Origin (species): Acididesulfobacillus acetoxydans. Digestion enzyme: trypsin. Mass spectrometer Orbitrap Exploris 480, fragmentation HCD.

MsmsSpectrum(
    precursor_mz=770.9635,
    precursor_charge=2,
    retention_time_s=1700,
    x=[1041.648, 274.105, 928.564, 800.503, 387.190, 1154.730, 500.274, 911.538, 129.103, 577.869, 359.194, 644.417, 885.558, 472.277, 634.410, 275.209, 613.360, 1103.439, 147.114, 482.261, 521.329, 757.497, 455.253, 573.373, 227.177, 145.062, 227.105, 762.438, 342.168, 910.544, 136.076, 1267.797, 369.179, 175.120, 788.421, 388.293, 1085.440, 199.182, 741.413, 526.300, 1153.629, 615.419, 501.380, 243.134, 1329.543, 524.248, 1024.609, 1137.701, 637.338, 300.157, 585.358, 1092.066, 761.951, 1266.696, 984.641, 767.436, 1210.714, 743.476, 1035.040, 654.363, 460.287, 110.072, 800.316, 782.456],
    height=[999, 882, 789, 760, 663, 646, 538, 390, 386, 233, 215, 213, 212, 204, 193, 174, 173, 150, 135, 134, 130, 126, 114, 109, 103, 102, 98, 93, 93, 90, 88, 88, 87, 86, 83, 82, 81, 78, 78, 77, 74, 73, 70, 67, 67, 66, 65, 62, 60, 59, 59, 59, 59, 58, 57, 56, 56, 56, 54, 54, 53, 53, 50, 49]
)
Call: EKEILQLRDIKR
Confidence: 0.70
Fragment annotation:
  175.120 y1
  199.182 internal-IL-CO
  227.177 internal-IL
  243.134 internal-EI
  359.194 a3
  369.179 b3-H2O
  387.190 b3
  472.277 a4
  482.261 b4-H2O
  500.274 b4
  521.329 y8++
  577.869 y9++
  585.358 a5
  613.360 b5
  741.413 b6
  761.951 parent-H2O++
  762.438 parent-NH3++
  800.503 y6
  910.544 y7-H2O
  911.538 y7-NH3
  928.564 y7
  1024.609 y8-NH3
  1041.648 y8
  1137.701 y9-NH3
  1154.730 y9
Likely also present: YQQHEGDTGSPEVQIALLTAR, charge 3, m/z 771.72; its peaks: y4 460.287, y5 573.373, y7 757.497, b10 1103.439, y11 1210.714